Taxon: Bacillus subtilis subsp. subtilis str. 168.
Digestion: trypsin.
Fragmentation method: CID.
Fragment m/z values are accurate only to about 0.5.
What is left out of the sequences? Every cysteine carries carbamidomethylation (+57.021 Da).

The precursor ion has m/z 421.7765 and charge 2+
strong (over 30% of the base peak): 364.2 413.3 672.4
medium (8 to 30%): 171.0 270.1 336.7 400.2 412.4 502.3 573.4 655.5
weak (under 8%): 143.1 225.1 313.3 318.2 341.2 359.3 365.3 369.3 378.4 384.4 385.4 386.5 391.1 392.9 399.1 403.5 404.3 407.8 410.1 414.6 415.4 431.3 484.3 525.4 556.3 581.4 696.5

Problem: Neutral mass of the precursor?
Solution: (m/z − 1.00728) × 2 = 841.538 Da.

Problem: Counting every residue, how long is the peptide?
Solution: The peptide has 8 residues.

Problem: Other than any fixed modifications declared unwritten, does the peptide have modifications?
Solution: Yes; carbamylation on K7.

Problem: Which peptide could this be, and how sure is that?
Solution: AVVAALK(carb)K - fairly high

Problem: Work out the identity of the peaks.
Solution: a2 (143.1), b2 (171.0), b3 (270.1), y6 2+ (336.7), b4 (341.2), y3 (431.3), y4 (502.3), b6 (525.4), y5 (573.4), y6-NH3 (655.5), y6 (672.4), b7 (696.5)